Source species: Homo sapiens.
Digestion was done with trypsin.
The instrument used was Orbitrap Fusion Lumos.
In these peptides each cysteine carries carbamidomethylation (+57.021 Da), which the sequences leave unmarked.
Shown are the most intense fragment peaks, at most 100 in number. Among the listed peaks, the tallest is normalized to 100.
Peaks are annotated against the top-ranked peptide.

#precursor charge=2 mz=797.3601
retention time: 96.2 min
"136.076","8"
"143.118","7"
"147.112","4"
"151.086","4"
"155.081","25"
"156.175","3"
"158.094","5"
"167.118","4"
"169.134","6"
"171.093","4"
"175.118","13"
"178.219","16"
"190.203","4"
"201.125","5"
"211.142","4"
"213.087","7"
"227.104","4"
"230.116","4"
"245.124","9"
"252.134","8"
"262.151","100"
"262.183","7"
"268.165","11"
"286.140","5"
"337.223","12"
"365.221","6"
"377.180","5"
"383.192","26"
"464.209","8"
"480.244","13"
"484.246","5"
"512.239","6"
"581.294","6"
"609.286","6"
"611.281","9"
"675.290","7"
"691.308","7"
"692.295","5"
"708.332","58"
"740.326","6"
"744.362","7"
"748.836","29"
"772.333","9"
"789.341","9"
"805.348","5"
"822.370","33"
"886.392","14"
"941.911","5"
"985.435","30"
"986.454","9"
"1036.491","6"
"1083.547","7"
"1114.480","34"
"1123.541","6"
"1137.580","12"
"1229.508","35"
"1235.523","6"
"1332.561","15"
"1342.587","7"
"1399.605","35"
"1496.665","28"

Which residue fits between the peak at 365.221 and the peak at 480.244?
The gap equals 115.023 and corresponds to aspartate (D), which has a residue mass of 115.027.

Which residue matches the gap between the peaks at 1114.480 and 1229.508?
gap=115.028; residue=aspartate (D); residue mass=115.027

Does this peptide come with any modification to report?
No.

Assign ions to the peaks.
- Y immonium, 136.076
- internal-PG, 155.081
- y1-NH3, 158.094
- a2, 167.118
- y1, 175.118
- y2-NH3, 245.124
- b3, 252.134
- y2, 262.151
- internal-PGL, 268.165
- internal-GLD, 286.140
- a4, 337.223
- b4, 365.221
- y3, 377.180
- internal-PGLD, 383.192
- y4, 464.209
- b5, 480.244
- a6, 581.294
- b6, 609.286
- y5, 611.281
- y6-NH3, 691.308
- y6, 708.332
- y13-NH3 2+, 740.326
- y13 2+, 748.836
- y7-NH3, 805.348
- y7, 822.370
- b8, 886.392
- y8, 985.435
- y9, 1114.480
- y10, 1229.508
- b12, 1332.561
- y11, 1342.587
- y12, 1399.605
- y13, 1496.665

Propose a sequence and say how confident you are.
PPGLDEYNPFSDSR [very high]

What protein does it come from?
Secretory carrier-associated membrane protein 1 (SCAMP1, O15126), residues 31 to 44.

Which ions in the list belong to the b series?
b3, b4, b5, b6, b8 and b12.

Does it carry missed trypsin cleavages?
No site was missed.